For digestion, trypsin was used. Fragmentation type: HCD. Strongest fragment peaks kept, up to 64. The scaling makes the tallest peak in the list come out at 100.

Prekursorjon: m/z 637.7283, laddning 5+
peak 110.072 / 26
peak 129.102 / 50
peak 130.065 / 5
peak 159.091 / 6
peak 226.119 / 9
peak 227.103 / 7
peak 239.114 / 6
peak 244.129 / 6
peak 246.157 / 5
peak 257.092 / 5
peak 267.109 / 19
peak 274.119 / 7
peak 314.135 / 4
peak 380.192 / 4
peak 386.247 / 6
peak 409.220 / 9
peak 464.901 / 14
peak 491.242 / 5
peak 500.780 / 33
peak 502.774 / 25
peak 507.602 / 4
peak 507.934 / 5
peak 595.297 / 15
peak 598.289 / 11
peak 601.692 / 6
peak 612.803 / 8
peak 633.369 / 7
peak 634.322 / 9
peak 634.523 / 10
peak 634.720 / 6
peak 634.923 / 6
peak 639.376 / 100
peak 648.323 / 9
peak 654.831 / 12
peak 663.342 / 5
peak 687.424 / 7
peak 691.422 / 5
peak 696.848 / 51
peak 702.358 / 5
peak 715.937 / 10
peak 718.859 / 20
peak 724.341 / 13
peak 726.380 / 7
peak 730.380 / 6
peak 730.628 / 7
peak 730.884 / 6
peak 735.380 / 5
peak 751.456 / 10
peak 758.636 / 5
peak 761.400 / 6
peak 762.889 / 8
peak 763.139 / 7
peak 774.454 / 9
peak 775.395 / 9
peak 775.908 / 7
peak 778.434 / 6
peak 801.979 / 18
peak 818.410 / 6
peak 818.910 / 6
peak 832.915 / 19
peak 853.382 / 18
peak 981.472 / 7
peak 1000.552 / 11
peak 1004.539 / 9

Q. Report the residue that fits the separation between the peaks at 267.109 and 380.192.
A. The gap equals 113.083 and corresponds to leucine or isoleucine (L/I), which has a residue mass of 113.084.

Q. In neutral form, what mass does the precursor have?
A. Neutral mass = 5 × (m/z − 1.00728) = 3183.605 Da.

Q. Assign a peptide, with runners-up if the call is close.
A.
#1 HELLNSTREDLQLDKPASGVKEEWYAR [near certain]

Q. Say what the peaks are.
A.
- y2, 246.157
- y3, 409.220
- y4, 595.297
- y5, 724.341
- y6, 853.382
- y7, 981.472
- y7++, 491.242
- y10++, 612.803
- y11++, 648.323
- y12++, 696.848
- y12+++, 464.901
- y13+++, 507.602
- y14++, 818.410
- b2, 267.109
- b3, 380.192
- b10++, 598.289
- b11++, 654.831
- b12++, 718.859
- b13++, 775.395
- b14++, 832.915
- b19+++, 702.358
- b20+++, 735.380
- a2, 239.114
- precursor-NH3^5, 634.322
- int. DK, 244.129
- imm. H, 110.072
- imm. W, 159.091
- y13+++ M+1, 507.934
- precursor-NH3^5 M+1, 634.523
- precursor-NH3^5 M+2, 634.720
- precursor-NH3^5 M+3, 634.923
- y14++ M+1, 818.910

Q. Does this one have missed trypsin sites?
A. Yes, 2; the enzyme did not cut after R8 and K21.

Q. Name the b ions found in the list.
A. b2, b3, b10, b11, b12, b13, b14, b19 and b20.

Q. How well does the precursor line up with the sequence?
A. Calc. m/z 637.7263, error +3.2 ppm.

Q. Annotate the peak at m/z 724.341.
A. m/z 724.341 is y5: the last 5 residues (EWYAR), charge 1+.